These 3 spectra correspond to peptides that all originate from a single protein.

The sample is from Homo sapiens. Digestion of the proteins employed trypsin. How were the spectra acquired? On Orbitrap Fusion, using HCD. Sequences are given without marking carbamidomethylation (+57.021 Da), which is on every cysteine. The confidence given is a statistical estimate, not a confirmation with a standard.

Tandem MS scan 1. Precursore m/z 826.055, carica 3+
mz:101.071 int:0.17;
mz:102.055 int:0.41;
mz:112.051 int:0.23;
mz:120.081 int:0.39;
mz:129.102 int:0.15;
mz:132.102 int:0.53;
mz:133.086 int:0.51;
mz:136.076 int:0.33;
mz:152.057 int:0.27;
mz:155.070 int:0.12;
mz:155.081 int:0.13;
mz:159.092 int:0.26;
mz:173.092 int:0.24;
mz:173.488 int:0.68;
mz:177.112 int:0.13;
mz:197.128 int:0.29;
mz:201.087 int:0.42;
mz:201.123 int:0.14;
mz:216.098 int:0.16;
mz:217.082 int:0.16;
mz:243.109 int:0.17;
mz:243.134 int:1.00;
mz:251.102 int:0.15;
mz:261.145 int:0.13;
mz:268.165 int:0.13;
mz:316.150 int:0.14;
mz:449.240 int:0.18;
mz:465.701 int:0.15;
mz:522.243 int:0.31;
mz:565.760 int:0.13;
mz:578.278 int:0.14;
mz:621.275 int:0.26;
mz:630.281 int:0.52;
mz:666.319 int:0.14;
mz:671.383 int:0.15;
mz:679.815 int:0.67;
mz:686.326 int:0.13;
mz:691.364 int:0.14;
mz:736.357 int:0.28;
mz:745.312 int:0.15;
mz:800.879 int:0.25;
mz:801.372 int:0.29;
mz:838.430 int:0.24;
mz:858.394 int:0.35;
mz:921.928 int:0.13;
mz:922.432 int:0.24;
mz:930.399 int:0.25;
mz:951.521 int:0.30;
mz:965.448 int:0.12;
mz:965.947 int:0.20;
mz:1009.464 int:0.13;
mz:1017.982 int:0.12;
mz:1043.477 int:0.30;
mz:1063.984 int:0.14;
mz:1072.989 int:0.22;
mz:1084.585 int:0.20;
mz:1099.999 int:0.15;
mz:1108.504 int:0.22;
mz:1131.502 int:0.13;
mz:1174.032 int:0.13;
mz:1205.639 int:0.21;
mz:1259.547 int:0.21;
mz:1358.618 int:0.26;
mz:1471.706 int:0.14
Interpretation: KHSGFEDELSEVLENQSSQAEL
Estimated confidence: 0.99
Fragment annotation: 243.134 y2-18, 679.815 b12^2, 132.102 y1, 630.281 b11^2, 201.087 internal AE, 102.055 imm(E), 120.081 imm(F), 858.394 y8-18, 522.243 b9^2, 1043.477 b9, 736.357 b13^2, 1358.618 b12, 621.275 b11-18^2, 800.879 b14^2, 930.399 b8, 922.432 b16^2 M+1, 173.092 internal AE-28, 1108.504 b20^2, 1072.989 b19^2, 1259.547 b11, 965.947 b17^2 M+1, 243.109 internal NQ, 101.071 imm(Q), 216.098 internal QS, 217.082 internal SE, 465.701 b8^2, 1099.999 b20-17^2, 316.150 internal SEV, 201.123 internal LS, 1063.984 b19-18^2, 1471.706 b13, 686.326 b6, 261.145 y2, 565.760 b10^2, 921.928 b16^2, 965.448 b17^2

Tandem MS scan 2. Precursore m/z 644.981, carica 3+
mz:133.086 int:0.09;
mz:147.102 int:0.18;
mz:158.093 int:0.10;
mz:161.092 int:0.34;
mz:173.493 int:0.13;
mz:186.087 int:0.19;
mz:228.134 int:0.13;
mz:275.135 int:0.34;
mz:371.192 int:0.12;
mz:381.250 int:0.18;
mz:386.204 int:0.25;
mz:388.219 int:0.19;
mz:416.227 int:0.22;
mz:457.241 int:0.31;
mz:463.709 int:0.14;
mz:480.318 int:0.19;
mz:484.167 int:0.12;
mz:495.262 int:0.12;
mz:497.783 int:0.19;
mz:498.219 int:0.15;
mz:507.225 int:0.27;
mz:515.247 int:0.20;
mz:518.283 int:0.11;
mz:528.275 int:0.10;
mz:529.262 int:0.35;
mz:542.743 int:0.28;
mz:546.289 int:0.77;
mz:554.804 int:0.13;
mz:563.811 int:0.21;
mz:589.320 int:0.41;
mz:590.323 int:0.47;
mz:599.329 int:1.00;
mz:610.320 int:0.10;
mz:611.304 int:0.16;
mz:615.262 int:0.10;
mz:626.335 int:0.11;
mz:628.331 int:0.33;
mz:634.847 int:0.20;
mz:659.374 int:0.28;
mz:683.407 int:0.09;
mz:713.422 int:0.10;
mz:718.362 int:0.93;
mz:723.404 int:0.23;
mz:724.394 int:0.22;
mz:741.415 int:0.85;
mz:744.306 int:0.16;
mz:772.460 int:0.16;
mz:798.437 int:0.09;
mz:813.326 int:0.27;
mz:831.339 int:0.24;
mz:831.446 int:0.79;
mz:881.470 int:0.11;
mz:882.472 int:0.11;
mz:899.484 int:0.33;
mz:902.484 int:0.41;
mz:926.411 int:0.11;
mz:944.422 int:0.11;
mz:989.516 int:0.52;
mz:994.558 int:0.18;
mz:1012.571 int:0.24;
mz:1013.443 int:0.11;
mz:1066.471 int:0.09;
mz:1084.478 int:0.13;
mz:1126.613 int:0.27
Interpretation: EDQELESLSAIEAELEK
Estimated confidence: 0.99
Fragment annotation: 718.362 y6, 831.446 y7, 989.516 y9, 589.320 y5, 902.484 y8, 813.326 b7-18, 831.339 b7, 416.227 y7^2, 744.306 b6, 1084.478 b10-18, 371.192 internal QEL, 495.262 y9^2, 484.167 b4-18, 1013.443 b9-18, 518.283 y4, 944.422 b8, 926.411 b8-18, 615.262 b5

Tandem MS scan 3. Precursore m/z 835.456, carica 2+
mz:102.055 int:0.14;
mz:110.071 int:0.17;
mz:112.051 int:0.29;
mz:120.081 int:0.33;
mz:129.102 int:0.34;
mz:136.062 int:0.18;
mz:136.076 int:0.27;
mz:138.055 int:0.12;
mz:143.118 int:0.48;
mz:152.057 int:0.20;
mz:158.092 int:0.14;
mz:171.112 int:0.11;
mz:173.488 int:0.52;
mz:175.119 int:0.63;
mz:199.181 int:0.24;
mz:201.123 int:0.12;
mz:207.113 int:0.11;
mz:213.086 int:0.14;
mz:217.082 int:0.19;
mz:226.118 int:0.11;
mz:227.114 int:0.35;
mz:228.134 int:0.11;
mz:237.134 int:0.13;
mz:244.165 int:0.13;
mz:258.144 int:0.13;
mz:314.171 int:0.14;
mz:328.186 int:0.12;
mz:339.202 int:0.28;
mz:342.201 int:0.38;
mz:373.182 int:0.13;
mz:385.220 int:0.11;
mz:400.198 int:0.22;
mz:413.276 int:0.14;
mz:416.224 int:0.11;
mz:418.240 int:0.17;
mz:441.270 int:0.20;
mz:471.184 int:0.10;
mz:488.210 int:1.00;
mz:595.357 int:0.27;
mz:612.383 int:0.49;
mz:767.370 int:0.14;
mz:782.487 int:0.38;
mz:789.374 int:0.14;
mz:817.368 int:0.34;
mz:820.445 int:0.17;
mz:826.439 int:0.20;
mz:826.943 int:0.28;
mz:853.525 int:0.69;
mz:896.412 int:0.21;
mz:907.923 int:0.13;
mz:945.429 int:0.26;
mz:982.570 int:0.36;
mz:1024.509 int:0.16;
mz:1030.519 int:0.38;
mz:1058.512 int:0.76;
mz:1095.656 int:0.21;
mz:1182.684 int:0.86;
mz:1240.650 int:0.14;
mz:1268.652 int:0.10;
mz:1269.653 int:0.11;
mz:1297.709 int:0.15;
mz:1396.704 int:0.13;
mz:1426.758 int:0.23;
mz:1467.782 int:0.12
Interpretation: SREDSLEAGLPLQVR
Estimated confidence: 0.90
Fragment annotation: 488.210 b4, 1182.684 y11, 1058.512 b10, 853.525 y8, 175.119 y1, 612.383 y5, 143.118 internal GL-28, 782.487 y7, 1030.519 a10, 982.570 y9, 227.114 b2-17, 817.368 b7, 339.202 internal PLQ, 826.943 parent-17^2, 595.357 y5-17, 945.429 b9, 1426.758 y13, 1095.656 y10, 826.439 parent-18^2, 1297.709 y12, 158.092 y1-17, 789.374 a7, 102.055 imm(E), 1240.650 a12, 314.171 internal LEA, 373.182 b3, 1396.704 b13, 201.123 internal SL, 228.134 internal QV, 171.112 internal GL, 385.220 y3-17, 1269.653 b12 M+1, 1268.652 b12, 471.184 b4-17

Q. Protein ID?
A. Chromogranin-A (CHGA, P10645).

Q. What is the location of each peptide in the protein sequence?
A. KHSGFEDELSEVLENQSSQAEL (96-117), SREDSLEAGLPLQVR (398-412), EDQELESLSAIEAELEK (430-446).

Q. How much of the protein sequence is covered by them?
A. Together they cover 54 out of 457 residues (12%).